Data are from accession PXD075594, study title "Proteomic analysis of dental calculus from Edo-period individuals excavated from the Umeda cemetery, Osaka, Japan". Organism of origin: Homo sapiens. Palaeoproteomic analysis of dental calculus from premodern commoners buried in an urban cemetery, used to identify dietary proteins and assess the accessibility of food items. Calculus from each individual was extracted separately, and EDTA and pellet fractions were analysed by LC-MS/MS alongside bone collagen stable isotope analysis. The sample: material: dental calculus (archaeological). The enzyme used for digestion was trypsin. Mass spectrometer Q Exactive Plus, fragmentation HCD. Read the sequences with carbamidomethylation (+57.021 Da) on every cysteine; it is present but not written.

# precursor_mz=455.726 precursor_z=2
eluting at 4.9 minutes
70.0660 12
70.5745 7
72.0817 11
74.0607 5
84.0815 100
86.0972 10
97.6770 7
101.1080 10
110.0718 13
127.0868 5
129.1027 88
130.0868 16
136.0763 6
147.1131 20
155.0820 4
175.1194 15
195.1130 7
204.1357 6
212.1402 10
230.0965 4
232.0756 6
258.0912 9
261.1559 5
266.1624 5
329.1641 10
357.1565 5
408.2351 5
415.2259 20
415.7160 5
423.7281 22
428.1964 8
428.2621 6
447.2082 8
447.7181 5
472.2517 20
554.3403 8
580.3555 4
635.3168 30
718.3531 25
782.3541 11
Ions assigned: 147.1131 (y1), 204.1357 (y2), 261.1559 (y3), 415.2259 (y5), 472.2517 (y6), 635.3168 (y7), 782.3541 (y8), 129.1027 (y1-H2O), 130.0868 (y1-NH3), 718.3531 (y8-CH4SO), 212.1402 (b2-CH4SO), 101.1080 (a1), 423.7281 (precursor-CH4SO++), 447.2082 (precursor-NH3++), 70.0660 (imm. P), 84.0815 (imm. K-NH3), 136.0763 (imm. Y)
Matches:
#1 KM(+15.99)YGPGGGK (0.99)
Modifications: oxidation on M2 | Elemental formula: C39H63N11O12S | Theoretical neutral mass: 909.4378 Da | Intensity explained: 71% | Cleavages seen: 7 of 8 | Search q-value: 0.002 | Source protein: Pancreatic adenocarcinoma up-regulated factor (ZG16B, Q96DA0) | Protein positions: 18-26 | Organism: Homo sapiens | Precursor neutral mass: 909.437 Da | Termini: one end was not made by the enzyme | Order not shown by the fragments: P5-G6